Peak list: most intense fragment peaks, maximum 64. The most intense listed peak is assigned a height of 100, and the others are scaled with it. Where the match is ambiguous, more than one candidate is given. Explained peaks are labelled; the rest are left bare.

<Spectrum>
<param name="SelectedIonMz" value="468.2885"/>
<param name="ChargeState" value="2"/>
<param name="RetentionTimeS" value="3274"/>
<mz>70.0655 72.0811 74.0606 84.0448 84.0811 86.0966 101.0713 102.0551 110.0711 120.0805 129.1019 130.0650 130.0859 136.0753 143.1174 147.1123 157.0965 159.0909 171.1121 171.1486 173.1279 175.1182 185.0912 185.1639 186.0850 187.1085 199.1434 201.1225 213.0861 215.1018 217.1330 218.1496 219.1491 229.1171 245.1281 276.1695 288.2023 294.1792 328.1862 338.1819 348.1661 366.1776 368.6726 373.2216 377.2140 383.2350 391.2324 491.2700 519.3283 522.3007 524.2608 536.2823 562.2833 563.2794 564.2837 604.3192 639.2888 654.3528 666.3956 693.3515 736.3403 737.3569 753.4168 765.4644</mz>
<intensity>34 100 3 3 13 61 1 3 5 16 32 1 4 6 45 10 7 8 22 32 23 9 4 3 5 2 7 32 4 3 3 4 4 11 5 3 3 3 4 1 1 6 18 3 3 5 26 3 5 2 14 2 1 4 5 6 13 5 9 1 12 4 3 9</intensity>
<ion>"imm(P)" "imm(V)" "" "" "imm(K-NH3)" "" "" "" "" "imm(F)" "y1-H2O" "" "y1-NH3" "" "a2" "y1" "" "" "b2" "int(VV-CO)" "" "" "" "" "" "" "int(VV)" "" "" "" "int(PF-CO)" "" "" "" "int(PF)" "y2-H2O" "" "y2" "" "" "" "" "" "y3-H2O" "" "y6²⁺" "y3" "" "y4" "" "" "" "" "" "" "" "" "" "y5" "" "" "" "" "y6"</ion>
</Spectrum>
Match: AVVFKPFK
Estimated probability: 0.99
Modified residues: none | Precursor mass error: -1.7 ppm | Backbone bonds with an ion: 6 of 7 | Taxon: Saccharomyces cerevisiae | Observed mass: 934.562 Da | Residues whose order the peaks leave open: A1-V2

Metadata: The material is from Saccharomyces cerevisiae. Sample conditions: strain: S288c (ATCC 204508); material: tryptic digest of whole cells with spiked-in protein digests; spike-in mixture: sample 1. Peptides were produced with trypsin as the protease. Fragmentation by HCD; spectra measured on Q Exactive.